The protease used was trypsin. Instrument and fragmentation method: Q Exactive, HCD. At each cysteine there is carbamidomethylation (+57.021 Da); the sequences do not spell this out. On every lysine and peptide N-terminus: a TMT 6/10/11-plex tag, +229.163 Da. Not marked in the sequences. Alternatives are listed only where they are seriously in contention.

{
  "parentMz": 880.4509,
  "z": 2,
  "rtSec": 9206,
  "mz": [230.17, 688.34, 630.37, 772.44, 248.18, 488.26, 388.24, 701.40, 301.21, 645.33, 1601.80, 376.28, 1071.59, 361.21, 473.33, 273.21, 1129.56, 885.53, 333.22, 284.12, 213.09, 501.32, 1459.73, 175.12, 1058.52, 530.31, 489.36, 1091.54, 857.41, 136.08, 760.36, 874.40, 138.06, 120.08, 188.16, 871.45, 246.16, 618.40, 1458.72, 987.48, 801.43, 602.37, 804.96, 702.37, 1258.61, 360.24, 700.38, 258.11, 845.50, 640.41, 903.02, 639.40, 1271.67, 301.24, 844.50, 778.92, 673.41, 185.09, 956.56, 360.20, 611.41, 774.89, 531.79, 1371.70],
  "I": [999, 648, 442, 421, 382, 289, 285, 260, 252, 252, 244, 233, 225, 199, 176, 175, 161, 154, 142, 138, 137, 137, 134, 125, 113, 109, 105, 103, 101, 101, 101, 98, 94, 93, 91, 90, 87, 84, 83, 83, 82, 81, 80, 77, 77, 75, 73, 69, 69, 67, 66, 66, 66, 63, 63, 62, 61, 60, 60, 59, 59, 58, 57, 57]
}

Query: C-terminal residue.
Glutamate (E)

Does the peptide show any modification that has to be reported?
No reportable modification.

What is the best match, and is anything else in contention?
- ASLEAAIADAEQRGE: secure, 99%

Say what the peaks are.
230.17 (whole tag), 258.11 (int ADA), 273.21 (a(1)), 301.21 (b(1)), 360.24 (a(2)), 388.24 (b(2)), 473.33 (a(3)), 501.32 (b(3)), 602.37 (a(4)), 630.37 (b(4)), 673.41 (a(5)), 701.40 (b(5)), 772.44 (b(6)), 871.45 (parent-18^2), 885.53 (b(7)), 956.56 (b(8)), 1071.59 (b(9)), 1271.67 (b(11))

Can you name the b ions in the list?
b1, b2, b3, b4, b5, b6, b7, b8, b9 and b11.

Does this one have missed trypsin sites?
1 left uncut: after R13.

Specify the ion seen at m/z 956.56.
The ion b(8) accounts for m/z 956.56: the first 8 residues (ASLEAAIA), charge 1+.

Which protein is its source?
Keratin, type II cytoskeletal 8 (KRT8, P05787), residues 329 to 343.